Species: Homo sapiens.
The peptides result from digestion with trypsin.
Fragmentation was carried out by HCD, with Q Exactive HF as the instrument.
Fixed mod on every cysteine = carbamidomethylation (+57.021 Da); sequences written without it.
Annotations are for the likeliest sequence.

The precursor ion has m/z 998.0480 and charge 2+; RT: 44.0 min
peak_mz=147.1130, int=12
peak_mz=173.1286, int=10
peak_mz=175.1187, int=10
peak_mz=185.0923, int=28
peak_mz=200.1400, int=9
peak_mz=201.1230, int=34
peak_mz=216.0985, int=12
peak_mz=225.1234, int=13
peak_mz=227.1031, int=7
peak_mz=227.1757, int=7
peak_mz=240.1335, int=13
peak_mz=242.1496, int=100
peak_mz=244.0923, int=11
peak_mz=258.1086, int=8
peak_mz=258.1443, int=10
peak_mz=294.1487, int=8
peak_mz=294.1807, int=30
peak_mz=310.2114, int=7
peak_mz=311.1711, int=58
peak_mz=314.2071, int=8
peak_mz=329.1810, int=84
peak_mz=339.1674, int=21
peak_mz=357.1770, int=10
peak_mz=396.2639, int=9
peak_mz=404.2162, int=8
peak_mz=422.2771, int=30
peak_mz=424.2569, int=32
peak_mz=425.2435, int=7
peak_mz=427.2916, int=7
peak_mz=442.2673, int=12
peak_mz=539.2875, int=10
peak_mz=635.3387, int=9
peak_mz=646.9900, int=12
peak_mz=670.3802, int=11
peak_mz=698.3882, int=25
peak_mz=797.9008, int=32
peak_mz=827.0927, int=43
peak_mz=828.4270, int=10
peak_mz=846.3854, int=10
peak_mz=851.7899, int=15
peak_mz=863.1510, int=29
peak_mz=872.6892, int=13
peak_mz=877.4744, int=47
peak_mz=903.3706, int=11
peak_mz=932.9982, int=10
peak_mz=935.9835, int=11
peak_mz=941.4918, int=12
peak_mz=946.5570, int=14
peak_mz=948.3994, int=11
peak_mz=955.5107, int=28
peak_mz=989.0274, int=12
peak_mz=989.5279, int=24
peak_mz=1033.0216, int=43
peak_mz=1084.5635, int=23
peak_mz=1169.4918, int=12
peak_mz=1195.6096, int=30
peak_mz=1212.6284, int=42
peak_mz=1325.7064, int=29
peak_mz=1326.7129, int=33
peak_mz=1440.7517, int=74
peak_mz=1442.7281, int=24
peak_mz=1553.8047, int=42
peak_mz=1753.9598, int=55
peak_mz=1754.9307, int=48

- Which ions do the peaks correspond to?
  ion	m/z
y1	147.1130
y2	294.1807
y3	422.2771
y5	698.3882
y7	955.5107
y8	1084.5635
y9	1212.6284
y10	1325.7064
y11	1440.7517
y12	1553.8047
y14	1753.9598
y14++	877.4744
y15++	941.4918
b2	242.1496
b3	329.1810
b4	442.2673
b6	670.3802
y9-NH3	1195.6096
y15-NH3++	932.9982
b2-NH3	225.1234
b3-H2O	311.1711
b4-H2O	424.2569
b4-NH3	425.2435
parent-H2O++	989.0274
parent-NH3++	989.5279
internal-SL-CO	173.1286
internal-SL	201.1230
internal-QS	216.0985
internal-LL	227.1757
internal-EK-H2O	240.1335
internal-QE	258.1086
internal-EK	258.1443
internal-SLL	314.2071
internal-DIQ	357.1770
y10 M+1	1326.7129

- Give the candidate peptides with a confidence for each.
  IQSLLDIQEKEFEKFK, probability 0.99

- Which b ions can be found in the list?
  b2, b3, b4 and b6.